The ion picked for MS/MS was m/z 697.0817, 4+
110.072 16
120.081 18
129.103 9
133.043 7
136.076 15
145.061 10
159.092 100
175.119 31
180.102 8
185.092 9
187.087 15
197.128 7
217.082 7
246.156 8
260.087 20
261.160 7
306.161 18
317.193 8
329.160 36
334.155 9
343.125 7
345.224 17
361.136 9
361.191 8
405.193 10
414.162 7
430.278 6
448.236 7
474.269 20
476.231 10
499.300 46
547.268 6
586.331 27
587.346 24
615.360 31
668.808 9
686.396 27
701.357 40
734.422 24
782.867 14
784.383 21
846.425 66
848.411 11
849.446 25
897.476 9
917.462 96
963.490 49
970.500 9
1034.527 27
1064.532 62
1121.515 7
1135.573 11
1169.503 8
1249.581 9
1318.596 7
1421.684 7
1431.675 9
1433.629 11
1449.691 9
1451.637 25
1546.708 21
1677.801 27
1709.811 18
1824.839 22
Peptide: DPGSC(cam)RPDITHQSLLM(ox)LM(ox)DSPLNR, very likely, 90%
Explained intensity: 24% | Cleavages seen: 8 of 23 | Protein match: 18S rRNA (pseudouridine-N1)-methyltransferase (LOC118262570, A0A2H1W0H8) | Location: 71-94 | Species: Spodoptera frugiperda | Precursor neutral mass: 2784.298 Da | Order taken from the database: D1-S13, L17-M18, P21-N23
Peaks accounted for:
| m/z | ion |
|---|---|
| 110.072 | imm. H |
| 133.043 | imm. C(cam) |
| 175.119 | y1 |
| 185.092 | a2 |
| 499.300 | y4 |
| 586.331 | y5 |
| 701.357 | y6 |
| 782.867 | b14²⁺ |
| 897.476 | y8-CH4SO |
| 1433.629 | b13-H2O |
| 1451.637 | b13 |
| 1546.708 | b14-H2O |
| 1677.801 | b15 |
| 1824.839 | b16 |

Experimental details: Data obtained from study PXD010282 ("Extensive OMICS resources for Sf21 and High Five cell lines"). Species in the dataset: Spodoptera frugiperda and Trichoplusia ni. The sample: strain: Sf21; material: cells; extract: tryptic peptides, high pH reversed-phase prefractionated; method: MaxQuant Andromeda peak list, HCD FTMS. Enzymatic digestion was performed using trypsin. These are deconvoluted peaks, so an ion of higher charge, the precursor included, can appear at its 1+ m/z.